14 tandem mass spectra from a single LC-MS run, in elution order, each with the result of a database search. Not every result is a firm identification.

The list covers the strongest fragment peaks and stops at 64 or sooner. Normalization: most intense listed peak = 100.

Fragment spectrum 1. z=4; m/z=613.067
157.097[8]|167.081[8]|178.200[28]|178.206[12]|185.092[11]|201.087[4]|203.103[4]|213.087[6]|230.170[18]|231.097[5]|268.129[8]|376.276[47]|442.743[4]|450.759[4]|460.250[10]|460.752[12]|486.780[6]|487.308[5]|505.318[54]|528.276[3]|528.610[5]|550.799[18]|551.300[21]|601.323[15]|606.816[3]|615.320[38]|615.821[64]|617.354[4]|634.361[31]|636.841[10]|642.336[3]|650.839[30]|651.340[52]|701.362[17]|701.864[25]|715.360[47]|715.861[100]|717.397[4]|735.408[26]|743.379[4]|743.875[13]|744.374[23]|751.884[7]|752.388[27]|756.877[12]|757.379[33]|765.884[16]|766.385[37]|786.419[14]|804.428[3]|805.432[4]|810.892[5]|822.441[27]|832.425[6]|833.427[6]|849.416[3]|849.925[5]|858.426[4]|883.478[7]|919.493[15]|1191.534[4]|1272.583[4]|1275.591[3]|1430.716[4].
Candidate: [+229.1629]-KREQEAEEAETPSTEEK[+229.1629]
Estimated probability: 90%
Not ruled out: K[+229.1629]REQEAEEAETPSTEEK[+229.1629] (5%)
The site of the modification is ambiguous.
Modifications: a TMT 6/10/11-plex tag on the N-terminus and a TMT 6/10/11-plex tag on K17
Precursor neutral mass: 2448.239 Da
Order not shown by the fragments: K1-E5, A6-E7
Ions assigned, taking the likeliest candidate:
| m/z | ion |
|---|---|
| 376.28 | y1 |
| 505.32 | y2 |
| 634.36 | y3 |
| 735.41 | y4 |
| 822.44 | y5 |
| 919.49 | y6 |
| 460.25 | y6(2+) |
| 450.76 | b5(2+) |
| 550.80 | b7(2+) |
| 615.32 | b8(2+) |
| 650.84 | b9(2+) |
| 715.36 | b10(2+) |
| 765.88 | b11(2+) |
| 487.31 | y2-H2O |
| 717.40 | y4-H2O |
| 804.43 | y5-H2O |
| 883.48 | b5-NH3 |
| 756.88 | b11-H2O(2+) |
| 849.42 | b13-NH3(2+) |
| 157.10 | PS-CO internal |
| 167.08 | PS-H2O internal |
| 185.09 | PS internal |
| 201.09 | EA internal |
| 203.10 | ET-CO internal |
| 213.09 | ET-H2O internal |
| 231.10 | ET internal |
| 230.17 | intact tag |
| 551.30 | b7(2+) iso1 |
| 849.93 | b13-NH3(2+) iso1 |

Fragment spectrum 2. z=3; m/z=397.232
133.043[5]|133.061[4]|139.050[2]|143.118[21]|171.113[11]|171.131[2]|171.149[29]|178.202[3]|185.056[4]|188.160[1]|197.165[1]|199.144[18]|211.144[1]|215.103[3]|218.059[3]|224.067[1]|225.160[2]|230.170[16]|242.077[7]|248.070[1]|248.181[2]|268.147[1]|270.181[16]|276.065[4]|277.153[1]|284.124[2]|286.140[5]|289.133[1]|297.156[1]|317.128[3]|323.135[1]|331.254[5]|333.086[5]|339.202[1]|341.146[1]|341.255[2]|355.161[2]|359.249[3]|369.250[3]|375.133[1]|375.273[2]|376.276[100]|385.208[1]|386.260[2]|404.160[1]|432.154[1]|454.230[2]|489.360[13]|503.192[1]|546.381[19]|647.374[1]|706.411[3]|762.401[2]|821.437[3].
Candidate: VVAVDC[+57.0215]GIK[+229.1629]
Estimated probability: 99%
Not ruled out: nothing close
Modifications: carbamidomethylation on C6 and a TMT 6/10/11-plex tag on K9
Precursor neutral mass: 1188.674 Da
Order not shown by the fragments: none
Ions assigned:
| m/z | ion |
|---|---|
| 376.28 | y1 |
| 489.36 | y2 |
| 546.38 | y3 |
| 706.41 | y4 |
| 821.44 | y5 |
| 199.14 | b2 |
| 270.18 | b3 |
| 369.25 | b4 |
| 359.25 | y1-NH3 |
| 171.15 | a2 |
| 341.26 | a4 |
| 143.12 | VA-CO internal |
| 171.11 | VA internal |
| 215.10 | VD internal |
| 218.06 | C[+57.0215]G internal |
| 248.07 | DC[+57.0215]-CO internal |
| 276.07 | DC[+57.0215] internal |
| 286.14 | AVD internal |
| 333.09 | DC[+57.0215]G internal |
| 375.13 | VDC[+57.0215] internal |
| 385.21 | VAVD internal |
| 432.15 | VDC[+57.0215]G internal |
| 133.04 | imm. C(cam) |
| 230.17 | intact tag |

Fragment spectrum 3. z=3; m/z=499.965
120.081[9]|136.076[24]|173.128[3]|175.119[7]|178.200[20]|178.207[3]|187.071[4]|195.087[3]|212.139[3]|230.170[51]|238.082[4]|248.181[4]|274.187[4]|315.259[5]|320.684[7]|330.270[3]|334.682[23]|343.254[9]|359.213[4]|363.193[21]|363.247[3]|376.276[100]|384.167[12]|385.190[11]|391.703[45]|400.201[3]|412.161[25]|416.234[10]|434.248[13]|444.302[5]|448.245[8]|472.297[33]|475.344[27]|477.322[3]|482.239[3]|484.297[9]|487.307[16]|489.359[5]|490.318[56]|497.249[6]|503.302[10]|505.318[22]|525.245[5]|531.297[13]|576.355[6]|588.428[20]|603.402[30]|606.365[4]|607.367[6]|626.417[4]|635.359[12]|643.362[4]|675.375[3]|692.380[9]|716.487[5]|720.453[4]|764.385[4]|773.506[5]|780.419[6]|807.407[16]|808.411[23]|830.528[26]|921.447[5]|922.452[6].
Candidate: unidentified
Precursor neutral mass: 1496.873 Da

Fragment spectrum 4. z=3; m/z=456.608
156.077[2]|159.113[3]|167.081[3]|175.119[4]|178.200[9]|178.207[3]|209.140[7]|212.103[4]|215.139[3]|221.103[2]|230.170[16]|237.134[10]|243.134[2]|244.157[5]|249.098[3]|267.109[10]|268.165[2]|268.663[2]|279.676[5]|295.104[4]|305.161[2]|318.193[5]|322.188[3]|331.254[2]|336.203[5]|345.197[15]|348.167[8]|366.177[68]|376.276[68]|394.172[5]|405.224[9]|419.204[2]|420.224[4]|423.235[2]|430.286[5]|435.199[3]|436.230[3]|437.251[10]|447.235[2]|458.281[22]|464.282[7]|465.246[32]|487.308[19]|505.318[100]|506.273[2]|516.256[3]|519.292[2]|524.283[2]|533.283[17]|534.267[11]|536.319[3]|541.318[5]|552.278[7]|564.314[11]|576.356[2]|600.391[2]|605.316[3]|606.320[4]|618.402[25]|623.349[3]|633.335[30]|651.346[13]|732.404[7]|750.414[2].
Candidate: VEHVVSVLEK[+229.1629]
Estimated probability: 99%
Not ruled out: nothing close
Modifications: a TMT 6/10/11-plex tag on K10
Precursor neutral mass: 1366.802 Da
Order not shown by the fragments: V1-H3
Ions assigned:
| m/z | ion |
|---|---|
| 376.28 | y1 |
| 505.32 | y2 |
| 618.40 | y3 |
| 366.18 | b3 |
| 465.25 | b4 |
| 564.31 | b5 |
| 651.35 | b6 |
| 750.41 | b7 |
| 487.31 | y2-H2O |
| 244.16 | y2-H2O(2+) |
| 600.39 | y3-H2O |
| 348.17 | b3-H2O |
| 447.24 | b4-H2O |
| 633.34 | b6-H2O |
| 732.40 | b7-H2O |
| 437.25 | a4 |
| 536.32 | a5 |
| 623.35 | a6 |
| 209.14 | HV-CO internal |
| 215.14 | LE-CO internal |
| 237.13 | HV internal |
| 243.13 | LE internal |
| 249.10 | EH-H2O internal |
| 267.11 | EH internal |
| 336.20 | HVV internal |
| 423.24 | HVVS internal |
| 230.17 | intact tag |

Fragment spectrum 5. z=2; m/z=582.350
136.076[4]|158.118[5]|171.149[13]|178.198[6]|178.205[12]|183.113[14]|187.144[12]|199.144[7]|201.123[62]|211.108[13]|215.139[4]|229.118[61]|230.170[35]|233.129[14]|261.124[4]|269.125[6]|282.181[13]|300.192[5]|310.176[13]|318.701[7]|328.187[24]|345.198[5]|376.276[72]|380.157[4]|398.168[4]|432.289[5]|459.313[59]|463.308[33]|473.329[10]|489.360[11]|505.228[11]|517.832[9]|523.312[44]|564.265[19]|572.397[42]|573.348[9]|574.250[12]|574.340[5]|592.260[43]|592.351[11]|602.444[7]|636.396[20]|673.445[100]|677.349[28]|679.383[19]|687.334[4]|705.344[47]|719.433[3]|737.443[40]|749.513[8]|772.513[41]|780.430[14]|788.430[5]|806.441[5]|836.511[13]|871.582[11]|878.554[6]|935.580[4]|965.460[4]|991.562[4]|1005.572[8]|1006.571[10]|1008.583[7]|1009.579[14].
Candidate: EVVVTLM[+15.9949]K[+229.1629]
Estimated probability: 99%
Not ruled out: nothing close
Modifications: oxidation on M7 and a TMT 6/10/11-plex tag on K8
Precursor neutral mass: 1162.685 Da
Order not shown by the fragments: none
Ions assigned:
| m/z | ion |
|---|---|
| 376.28 | y1 |
| 523.31 | y2 |
| 636.40 | y3 |
| 737.44 | y4 |
| 836.51 | y5 |
| 935.58 | y6 |
| 517.83 | y7(2+) |
| 229.12 | b2 |
| 328.19 | b3 |
| 788.43 | b7 |
| 459.31 | y2-CH4SO |
| 572.40 | y3-CH4SO |
| 673.45 | y4-CH4SO |
| 719.43 | y4-H2O |
| 772.51 | y5-CH4SO |
| 871.58 | y6-CH4SO |
| 211.11 | b2-H2O |
| 310.18 | b3-H2O |
| 201.12 | a2 |
| 300.19 | a3 |
| 573.35 | precursor-H2O(2+) |
| 230.17 | intact tag |

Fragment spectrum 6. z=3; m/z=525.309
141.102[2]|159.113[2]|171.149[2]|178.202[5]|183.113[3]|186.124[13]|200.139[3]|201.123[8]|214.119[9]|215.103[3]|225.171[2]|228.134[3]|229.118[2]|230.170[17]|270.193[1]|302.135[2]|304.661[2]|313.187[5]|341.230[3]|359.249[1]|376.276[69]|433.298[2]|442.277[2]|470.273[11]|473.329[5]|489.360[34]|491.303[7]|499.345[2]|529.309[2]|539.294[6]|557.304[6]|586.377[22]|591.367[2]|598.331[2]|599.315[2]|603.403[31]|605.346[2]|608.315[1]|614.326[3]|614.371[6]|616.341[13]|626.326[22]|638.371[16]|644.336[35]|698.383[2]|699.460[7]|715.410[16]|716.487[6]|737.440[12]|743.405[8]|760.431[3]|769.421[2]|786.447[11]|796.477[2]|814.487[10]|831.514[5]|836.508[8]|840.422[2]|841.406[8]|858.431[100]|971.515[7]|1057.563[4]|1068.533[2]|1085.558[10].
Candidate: RLAESSVDLNLK[+229.1629]
Estimated probability: 99%
Not ruled out: nothing close
Modifications: a TMT 6/10/11-plex tag on K12
Precursor neutral mass: 1572.905 Da
Order not shown by the fragments: R1-L2
Ions assigned:
| m/z | ion |
|---|---|
| 376.28 | y1 |
| 489.36 | y2 |
| 603.40 | y3 |
| 716.49 | y4 |
| 831.51 | y5 |
| 270.19 | b2 |
| 341.23 | b3 |
| 470.27 | b4 |
| 557.30 | b5 |
| 644.34 | b6 |
| 743.41 | b7 |
| 858.43 | b8 |
| 971.52 | b9 |
| 1085.56 | b10 |
| 359.25 | y1-NH3 |
| 586.38 | y3-NH3 |
| 699.46 | y4-NH3 |
| 814.49 | y5-NH3 |
| 539.29 | b5-H2O |
| 626.33 | b6-H2O |
| 840.42 | b8-H2O |
| 841.41 | b8-NH3 |
| 1068.53 | b10-NH3 |
| 442.28 | a4 |
| 529.31 | a5 |
| 616.34 | a6 |
| 715.41 | a7 |
| 1057.56 | a10 |
| 200.14 | LN-CO internal |
| 201.12 | DL-CO internal |
| 215.10 | VD internal |
| 228.13 | LN internal |
| 229.12 | DL internal |
| 302.14 | SVD internal |
| 230.17 | intact tag |

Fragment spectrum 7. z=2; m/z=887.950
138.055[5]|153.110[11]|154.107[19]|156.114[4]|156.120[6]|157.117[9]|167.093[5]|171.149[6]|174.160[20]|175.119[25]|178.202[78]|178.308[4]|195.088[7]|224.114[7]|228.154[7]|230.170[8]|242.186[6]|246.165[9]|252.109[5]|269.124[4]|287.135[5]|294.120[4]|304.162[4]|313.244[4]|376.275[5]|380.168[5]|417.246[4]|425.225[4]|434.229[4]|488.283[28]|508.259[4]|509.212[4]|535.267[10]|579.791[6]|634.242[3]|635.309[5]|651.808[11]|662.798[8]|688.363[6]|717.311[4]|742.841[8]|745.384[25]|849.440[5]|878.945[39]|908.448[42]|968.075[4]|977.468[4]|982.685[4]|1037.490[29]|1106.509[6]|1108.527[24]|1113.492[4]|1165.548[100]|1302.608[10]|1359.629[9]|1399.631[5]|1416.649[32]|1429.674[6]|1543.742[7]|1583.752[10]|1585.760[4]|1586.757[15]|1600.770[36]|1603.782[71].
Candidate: unknown
Precursor neutral mass: 1773.885 Da

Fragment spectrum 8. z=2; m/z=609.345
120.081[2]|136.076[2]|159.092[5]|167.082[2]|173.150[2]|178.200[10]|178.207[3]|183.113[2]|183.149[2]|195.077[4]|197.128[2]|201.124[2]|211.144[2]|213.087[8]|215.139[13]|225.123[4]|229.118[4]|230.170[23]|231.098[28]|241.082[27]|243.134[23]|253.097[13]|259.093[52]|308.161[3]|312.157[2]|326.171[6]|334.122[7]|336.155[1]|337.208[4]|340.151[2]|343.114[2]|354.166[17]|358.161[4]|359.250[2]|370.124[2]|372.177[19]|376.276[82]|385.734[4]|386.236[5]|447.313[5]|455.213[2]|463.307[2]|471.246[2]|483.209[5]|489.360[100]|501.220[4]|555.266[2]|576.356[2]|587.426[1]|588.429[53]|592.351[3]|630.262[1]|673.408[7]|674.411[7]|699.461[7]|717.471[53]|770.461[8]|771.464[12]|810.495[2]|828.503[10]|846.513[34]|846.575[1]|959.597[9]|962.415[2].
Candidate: EELEEVIK[+229.1629]
Estimated probability: 98%
Not ruled out: nothing close
Modifications: a TMT 6/10/11-plex tag on K8
Precursor neutral mass: 1216.675 Da
Order not shown by the fragments: none
Ions assigned:
| m/z | ion |
|---|---|
| 376.28 | y1 |
| 489.36 | y2 |
| 588.43 | y3 |
| 717.47 | y4 |
| 846.51 | y5 |
| 959.60 | y6 |
| 259.09 | b2 |
| 372.18 | b3 |
| 501.22 | b4 |
| 630.26 | b5 |
| 359.25 | y1-NH3 |
| 699.46 | y4-H2O |
| 828.50 | y5-H2O |
| 241.08 | b2-H2O |
| 354.17 | b3-H2O |
| 483.21 | b4-H2O |
| 231.10 | a2 |
| 201.12 | EV-CO internal |
| 215.14 | EL-CO internal |
| 225.12 | EL-H2O internal |
| 229.12 | EV internal |
| 243.13 | EL internal |
| 340.15 | EEV-H2O internal |
| 358.16 | EEV internal |
| 471.25 | LEEV internal |
| 230.17 | intact tag |

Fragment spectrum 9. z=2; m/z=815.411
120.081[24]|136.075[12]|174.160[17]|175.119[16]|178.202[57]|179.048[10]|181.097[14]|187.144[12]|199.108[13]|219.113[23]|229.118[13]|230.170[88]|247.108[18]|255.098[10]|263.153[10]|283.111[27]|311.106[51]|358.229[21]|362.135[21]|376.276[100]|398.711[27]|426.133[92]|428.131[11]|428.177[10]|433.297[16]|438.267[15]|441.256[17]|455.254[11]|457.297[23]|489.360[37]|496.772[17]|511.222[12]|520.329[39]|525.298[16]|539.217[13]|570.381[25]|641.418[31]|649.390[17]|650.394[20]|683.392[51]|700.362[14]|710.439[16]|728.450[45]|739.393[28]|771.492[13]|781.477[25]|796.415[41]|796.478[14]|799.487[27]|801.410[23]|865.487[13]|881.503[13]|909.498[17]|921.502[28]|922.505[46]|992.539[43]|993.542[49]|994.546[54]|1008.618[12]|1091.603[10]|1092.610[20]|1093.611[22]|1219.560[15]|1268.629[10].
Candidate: M[+15.9949]YDLVAGSQC[+57.0215]LK[+229.1629]
Estimated probability: 99%
Not ruled out: nothing close
Modifications: oxidation on M1, carbamidomethylation on C10 and a TMT 6/10/11-plex tag on K12
Precursor neutral mass: 1628.807 Da
Order not shown by the fragments: M1-Y2, G7-Q9
Ions assigned:
| m/z | ion |
|---|---|
| 376.28 | y1 |
| 489.36 | y2 |
| 649.39 | y3 |
| 921.50 | y6 |
| 992.54 | y7 |
| 496.77 | y7(2+) |
| 1091.60 | y8 |
| 311.11 | b2 |
| 426.13 | b3 |
| 539.22 | b4 |
| 247.11 | b2-CH4SO |
| 362.14 | b3-CH4SO |
| 283.11 | a2 |
| 511.22 | a4 |
| 136.08 | imm. Y |
| 230.17 | intact tag |
| 993.54 | y7 iso1 |
| 994.55 | y7 iso2 |

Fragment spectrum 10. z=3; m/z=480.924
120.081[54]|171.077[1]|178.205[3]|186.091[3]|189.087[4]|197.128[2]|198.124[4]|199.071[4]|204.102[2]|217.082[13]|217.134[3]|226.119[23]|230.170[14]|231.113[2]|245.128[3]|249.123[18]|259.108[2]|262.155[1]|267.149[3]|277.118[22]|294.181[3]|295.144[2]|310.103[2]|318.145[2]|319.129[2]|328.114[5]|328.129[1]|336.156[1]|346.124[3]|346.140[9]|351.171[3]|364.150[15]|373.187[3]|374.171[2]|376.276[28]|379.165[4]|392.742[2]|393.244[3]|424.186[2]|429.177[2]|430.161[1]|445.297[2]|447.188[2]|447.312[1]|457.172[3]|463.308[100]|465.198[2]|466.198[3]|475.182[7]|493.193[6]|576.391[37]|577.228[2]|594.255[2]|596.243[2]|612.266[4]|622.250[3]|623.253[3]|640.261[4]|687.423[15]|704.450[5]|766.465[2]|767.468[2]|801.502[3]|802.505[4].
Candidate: FESEFPQISK[+229.1629]
Estimated probability: 99%
Not ruled out: nothing close
Modifications: a TMT 6/10/11-plex tag on K10
Precursor neutral mass: 1439.750 Da
Order not shown by the fragments: F1-E2
Ions assigned:
| m/z | ion |
|---|---|
| 376.28 | y1 |
| 463.31 | y2 |
| 576.39 | y3 |
| 704.45 | y4 |
| 801.50 | y5 |
| 277.12 | b2 |
| 364.15 | b3 |
| 493.19 | b4 |
| 640.26 | b5 |
| 445.30 | y2-H2O |
| 687.42 | y4-NH3 |
| 392.74 | y5-NH3(2+) |
| 259.11 | b2-H2O |
| 346.14 | b3-H2O |
| 475.18 | b4-H2O |
| 622.25 | b5-H2O |
| 249.12 | a2 |
| 336.16 | a3 |
| 465.20 | a4 |
| 612.27 | a5 |
| 189.09 | ES-CO internal |
| 198.12 | PQ-CO internal |
| 199.07 | ES-H2O internal |
| 217.08 | ES internal |
| 217.13 | FP-CO internal |
| 226.12 | PQ internal |
| 245.13 | FP internal |
| 328.11 | ESE-H2O internal |
| 346.12 | ESE internal |
| 373.19 | FPQ internal |
| 374.17 | EFP internal |
| 120.08 | imm. F |
| 230.17 | intact tag |

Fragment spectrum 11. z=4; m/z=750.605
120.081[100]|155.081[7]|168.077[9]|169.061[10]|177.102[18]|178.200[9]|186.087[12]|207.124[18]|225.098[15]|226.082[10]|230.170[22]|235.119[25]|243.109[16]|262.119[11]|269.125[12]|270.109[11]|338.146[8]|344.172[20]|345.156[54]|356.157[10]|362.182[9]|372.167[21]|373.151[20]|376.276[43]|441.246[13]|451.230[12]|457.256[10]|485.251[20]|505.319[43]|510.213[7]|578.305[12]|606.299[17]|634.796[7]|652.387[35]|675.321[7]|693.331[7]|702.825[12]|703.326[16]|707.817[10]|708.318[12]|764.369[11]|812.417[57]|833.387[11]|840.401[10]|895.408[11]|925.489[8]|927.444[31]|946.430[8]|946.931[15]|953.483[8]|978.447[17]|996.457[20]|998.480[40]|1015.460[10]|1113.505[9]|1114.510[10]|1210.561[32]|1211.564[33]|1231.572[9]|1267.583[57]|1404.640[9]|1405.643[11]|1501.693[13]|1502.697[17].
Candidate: QGGFLPGGGSLHSAMTPHGPDADC[+57.0215]FEK[+229.1629]
Estimated probability: 99%
Not ruled out: nothing close
Modifications: carbamidomethylation on C24 and a TMT 6/10/11-plex tag on K27
Precursor neutral mass: 2998.391 Da
Order not shown by the fragments: Q1-G2, F4-H12, S13-T16
Ions assigned:
| m/z | ion |
|---|---|
| 376.28 | y1 |
| 505.32 | y2 |
| 652.39 | y3 |
| 812.42 | y4 |
| 927.44 | y5 |
| 998.48 | y6 |
| 1113.51 | y7 |
| 1210.56 | y8 |
| 1267.58 | y9 |
| 1404.64 | y10 |
| 702.83 | y10(2+) |
| 1501.69 | y11 |
| 946.43 | y15(2+) |
| 186.09 | b2 |
| 243.11 | b3 |
| 168.08 | b2-H2O |
| 169.06 | b2-NH3 |
| 225.10 | b3-H2O |
| 226.08 | b3-NH3 |
| 372.17 | b4-H2O |
| 373.15 | b4-NH3 |
| 485.25 | b5-H2O |
| 840.40 | b10-H2O |
| 953.48 | b11-H2O |
| 155.08 | PG internal |
| 207.12 | PH-CO internal |
| 235.12 | PH internal |
| 262.12 | GGF internal |
| 269.13 | PGGG internal |
| 270.11 | GPD internal |
| 356.16 | PGGGS internal |
| 120.08 | imm. F |
| 230.17 | intact tag |
| 703.33 | y10(2+) iso1 |
| 946.93 | y15(2+) iso1 |
| 1114.51 | y7 iso1 |
| 1211.56 | y8 iso1 |
| 1405.64 | y10 iso1 |
| 1502.70 | y11 iso1 |

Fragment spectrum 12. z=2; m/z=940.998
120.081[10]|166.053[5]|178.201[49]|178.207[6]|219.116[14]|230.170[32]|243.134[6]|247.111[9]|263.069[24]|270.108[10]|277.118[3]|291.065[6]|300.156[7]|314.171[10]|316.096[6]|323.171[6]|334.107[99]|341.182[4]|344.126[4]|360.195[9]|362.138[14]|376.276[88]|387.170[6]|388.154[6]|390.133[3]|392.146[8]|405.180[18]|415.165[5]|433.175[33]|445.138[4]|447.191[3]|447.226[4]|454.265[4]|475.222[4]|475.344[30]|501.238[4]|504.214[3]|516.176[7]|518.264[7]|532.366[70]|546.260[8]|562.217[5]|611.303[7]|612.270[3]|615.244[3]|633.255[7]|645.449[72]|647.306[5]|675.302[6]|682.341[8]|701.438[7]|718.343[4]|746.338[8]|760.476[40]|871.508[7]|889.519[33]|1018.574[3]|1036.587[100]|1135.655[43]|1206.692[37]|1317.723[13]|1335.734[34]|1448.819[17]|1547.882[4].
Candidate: ADM[+15.9949]VIEAVFEDLGVK[+229.1629]
Estimated probability: 99%
Not ruled out: nothing close
Modifications: oxidation on M3 and a TMT 6/10/11-plex tag on K15
Precursor neutral mass: 1879.981 Da
Order not shown by the fragments: A1-M3
Ions assigned:
| m/z | ion |
|---|---|
| 376.28 | y1 |
| 475.34 | y2 |
| 532.37 | y3 |
| 645.45 | y4 |
| 760.48 | y5 |
| 889.52 | y6 |
| 1036.59 | y7 |
| 1135.66 | y8 |
| 1206.69 | y9 |
| 1335.73 | y10 |
| 1448.82 | y11 |
| 1547.88 | y12 |
| 334.11 | b3 |
| 433.18 | b4 |
| 546.26 | b5 |
| 675.30 | b6 |
| 746.34 | b7 |
| 871.51 | y6-H2O |
| 1018.57 | y7-H2O |
| 1317.72 | y10-H2O |
| 270.11 | b3-CH4SO |
| 316.10 | b3-H2O |
| 415.17 | b4-H2O |
| 611.30 | b6-CH4SO |
| 682.34 | b7-CH4SO |
| 405.18 | a4 |
| 518.26 | a5 |
| 647.31 | a6 |
| 718.34 | a7 |
| 219.12 | M[+15.9949]V-CO internal |
| 243.13 | IE internal |
| 247.11 | M[+15.9949]V internal |
| 263.07 | DM[+15.9949] internal |
| 277.12 | FE internal |
| 300.16 | EAV internal |
| 314.17 | IEA internal |
| 360.20 | M[+15.9949]VI internal |
| 362.14 | DM[+15.9949]V internal |
| 392.15 | FED internal |
| 447.23 | EAVF internal |
| 475.22 | DM[+15.9949]VI internal |
| 120.08 | imm. F |
| 230.17 | intact tag |

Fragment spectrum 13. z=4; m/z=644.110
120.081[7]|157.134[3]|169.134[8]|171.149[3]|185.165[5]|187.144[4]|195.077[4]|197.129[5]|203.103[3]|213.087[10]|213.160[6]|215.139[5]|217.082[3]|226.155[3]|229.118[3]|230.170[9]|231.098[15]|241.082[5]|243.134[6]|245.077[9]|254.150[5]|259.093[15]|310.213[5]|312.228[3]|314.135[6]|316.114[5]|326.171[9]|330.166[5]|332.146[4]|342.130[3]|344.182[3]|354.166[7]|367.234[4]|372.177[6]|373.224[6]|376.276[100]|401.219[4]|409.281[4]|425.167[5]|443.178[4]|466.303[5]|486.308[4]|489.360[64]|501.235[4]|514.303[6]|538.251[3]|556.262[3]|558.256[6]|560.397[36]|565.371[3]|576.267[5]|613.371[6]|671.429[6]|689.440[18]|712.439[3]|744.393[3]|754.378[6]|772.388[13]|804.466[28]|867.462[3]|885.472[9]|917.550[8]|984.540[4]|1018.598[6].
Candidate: EEIFGPVLVVLETETLDEAIK[+229.1629]
Estimated probability: 99%
Not ruled out: nothing close
Modifications: a TMT 6/10/11-plex tag on K21
Precursor neutral mass: 2572.411 Da
Order not shown by the fragments: F4-G5, P6-V7, V10-E14
Ions assigned:
| m/z | ion |
|---|---|
| 376.28 | y1 |
| 489.36 | y2 |
| 560.40 | y3 |
| 689.44 | y4 |
| 804.47 | y5 |
| 917.55 | y6 |
| 1018.60 | y7 |
| 259.09 | b2 |
| 372.18 | b3 |
| 576.27 | b5 |
| 772.39 | b7 |
| 885.47 | b8 |
| 984.54 | b9 |
| 671.43 | y4-H2O |
| 241.08 | b2-H2O |
| 354.17 | b3-H2O |
| 501.24 | b4-H2O |
| 558.26 | b5-H2O |
| 754.38 | b7-H2O |
| 867.46 | b8-H2O |
| 231.10 | a2 |
| 344.18 | a3 |
| 744.39 | a7 |
| 169.13 | PV-CO internal |
| 185.17 | VL-CO internal |
| 187.14 | TL-CO internal |
| 197.13 | PV internal |
| 213.16 | VL internal |
| 215.14 | TL internal |
| 217.08 | DE-CO internal |
| 229.12 | LD internal |
| 243.13 | EI internal |
| 245.08 | DE internal |
| 254.15 | GPV internal |
| 310.21 | PVL internal |
| 312.23 | VLV internal |
| 314.14 | TET-H2O internal |
| 316.11 | DEA internal |
| 330.17 | TLD internal |
| 332.15 | TET internal |
| 367.23 | GPVL internal |
| 401.22 | FGPV internal |
| 409.28 | PVLV internal |
| 120.08 | imm. F |
| 230.17 | intact tag |

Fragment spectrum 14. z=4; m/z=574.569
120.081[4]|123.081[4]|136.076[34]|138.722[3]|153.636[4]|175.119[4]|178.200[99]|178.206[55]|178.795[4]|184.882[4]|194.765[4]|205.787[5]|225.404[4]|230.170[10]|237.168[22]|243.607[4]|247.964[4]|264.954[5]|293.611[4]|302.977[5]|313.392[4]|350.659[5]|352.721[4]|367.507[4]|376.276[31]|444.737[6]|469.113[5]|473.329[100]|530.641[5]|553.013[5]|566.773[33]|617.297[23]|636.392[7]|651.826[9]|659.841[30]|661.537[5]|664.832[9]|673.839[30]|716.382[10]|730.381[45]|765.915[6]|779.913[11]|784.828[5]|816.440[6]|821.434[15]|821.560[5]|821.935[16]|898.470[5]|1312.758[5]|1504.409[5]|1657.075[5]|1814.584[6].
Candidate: DRFVVRDEDTIIVTYPK[+229.1629]
Estimated probability: 99%
Not ruled out: nothing close
Modifications: a TMT 6/10/11-plex tag on K17
Precursor neutral mass: 2294.247 Da
Order not shown by the fragments: D1-D7, E8-D9
Ions assigned:
| m/z | ion |
|---|---|
| 376.28 | y1 |
| 473.33 | y2 |
| 237.17 | y2(2+) |
| 636.39 | y3 |
| 444.74 | b7(2+) |
| 566.77 | b9(2+) |
| 617.30 | b10(2+) |
| 673.84 | b11(2+) |
| 730.38 | b12(2+) |
| 779.91 | b13(2+) |
| 664.83 | b11-H2O(2+) |
| 821.43 | b14-H2O(2+) |
| 120.08 | imm. F |
| 136.08 | imm. Y |
| 230.17 | intact tag |
| 821.94 | b14-H2O(2+) iso1 |

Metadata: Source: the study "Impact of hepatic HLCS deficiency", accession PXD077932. Organism: Mus musculus. The sample: run type: fraction series; material: liver; genotype: Hlcs floxed; time: 24 h fasted; tmt mix: eGFP-injected control and iCre-injected Hlcs liver knockout; fraction: 16. Digestion of the proteins employed trypsin. Tandem mass spectra were obtained on Orbitrap Fusion Lumos by means of HCD fragmentation.